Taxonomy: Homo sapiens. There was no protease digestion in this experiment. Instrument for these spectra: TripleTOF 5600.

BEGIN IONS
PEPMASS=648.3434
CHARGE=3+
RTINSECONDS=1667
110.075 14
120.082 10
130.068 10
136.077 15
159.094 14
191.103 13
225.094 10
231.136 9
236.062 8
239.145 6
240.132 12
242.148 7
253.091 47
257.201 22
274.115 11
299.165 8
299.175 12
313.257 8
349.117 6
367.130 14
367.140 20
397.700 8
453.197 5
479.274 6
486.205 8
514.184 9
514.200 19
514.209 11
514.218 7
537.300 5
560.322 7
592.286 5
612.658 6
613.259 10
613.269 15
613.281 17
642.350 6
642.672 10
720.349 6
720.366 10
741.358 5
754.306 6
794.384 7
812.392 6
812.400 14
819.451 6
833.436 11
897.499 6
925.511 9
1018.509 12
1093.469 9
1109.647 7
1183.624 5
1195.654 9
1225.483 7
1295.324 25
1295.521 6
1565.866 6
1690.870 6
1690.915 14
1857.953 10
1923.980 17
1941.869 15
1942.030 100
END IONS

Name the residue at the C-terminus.
Alanine, written A.

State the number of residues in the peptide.
Peptide length = 17 residues.

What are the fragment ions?
120.082 imm. F
159.094 imm. W
191.103 y2+
225.094 a2+
253.091 b2+
349.117 b3-H2O+
367.140 b3+
397.700 b7-H2O++
486.205 a4+
514.200 b4+
613.269 b5+
642.672 precursor-NH3+++
720.366 y6+
741.358 b6+
794.384 b7-H2O+
812.400 b7+
833.436 y7+
1018.509 y9+
1690.915 y15+

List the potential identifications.
  DHNFVKAINAIQKSWTA - 99%

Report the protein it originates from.
Dipeptidyl peptidase 1 (CTSC, P53634), residues 171 to 187.

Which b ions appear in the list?
b2, b3, b4, b5, b6 and b7.

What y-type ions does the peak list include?
y2, y6, y7, y9 and y15.